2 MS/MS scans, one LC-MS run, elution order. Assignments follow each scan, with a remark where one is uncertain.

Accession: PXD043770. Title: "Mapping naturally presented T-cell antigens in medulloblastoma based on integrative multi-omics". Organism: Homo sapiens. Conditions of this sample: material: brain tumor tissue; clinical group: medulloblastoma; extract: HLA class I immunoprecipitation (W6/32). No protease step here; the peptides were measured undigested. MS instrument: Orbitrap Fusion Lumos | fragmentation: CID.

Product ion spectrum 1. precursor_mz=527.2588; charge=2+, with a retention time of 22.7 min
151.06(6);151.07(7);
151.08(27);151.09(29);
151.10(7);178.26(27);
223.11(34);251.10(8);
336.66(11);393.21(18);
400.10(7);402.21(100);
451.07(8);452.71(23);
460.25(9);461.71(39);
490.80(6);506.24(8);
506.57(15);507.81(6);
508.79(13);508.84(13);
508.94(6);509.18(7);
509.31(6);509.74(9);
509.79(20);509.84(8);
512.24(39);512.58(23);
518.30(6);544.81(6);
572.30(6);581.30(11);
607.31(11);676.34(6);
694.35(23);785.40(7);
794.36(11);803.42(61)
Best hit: SYPHHATQL
Match confidence: 0.60
Close rivals: another sequence or form (prob. 0.40)
Precursor neutral mass: 1052.503 Da
Labelled peaks:
| m/z | ion |
|---|---|
| 402.21 | y7^2+ |
| 803.42 | y7 |
| 461.71 | b8^2+ |
| 223.11 | a2 |
| 452.71 | b8-H2O^2+ |
| 393.21 | y7-H2O^2+ |
| 794.36 | b7 |
| 251.10 | b2 |
| 785.40 | y7-H2O |

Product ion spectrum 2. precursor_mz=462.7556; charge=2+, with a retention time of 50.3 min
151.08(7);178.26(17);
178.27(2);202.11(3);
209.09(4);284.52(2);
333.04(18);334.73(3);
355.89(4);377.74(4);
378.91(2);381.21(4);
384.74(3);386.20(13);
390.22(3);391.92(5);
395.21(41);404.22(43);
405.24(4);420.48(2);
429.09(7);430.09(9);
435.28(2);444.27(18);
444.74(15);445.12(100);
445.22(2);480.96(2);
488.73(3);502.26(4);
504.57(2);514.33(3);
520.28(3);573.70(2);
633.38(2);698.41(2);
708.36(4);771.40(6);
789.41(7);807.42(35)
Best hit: EPPPVSTVV
Match confidence: 0.90
Formula: C42H69N9O14; Matched intensity: 16%; Protein's organism: Homo sapiens; Precursor neutral mass: 923.497 Da; Residues the ladder does not order: E1-P2, P3-V5, S6-T7
Labelled peaks:
| m/z | ion |
|---|---|
| 807.42 | b8 |
| 789.41 | b8-H2O |
| 209.09 | b2-H2O |
| 708.36 | b7 |
| 405.24 | y4 |
| 502.26 | b5-H2O |
| 520.28 | b5 |
| 698.41 | y7 |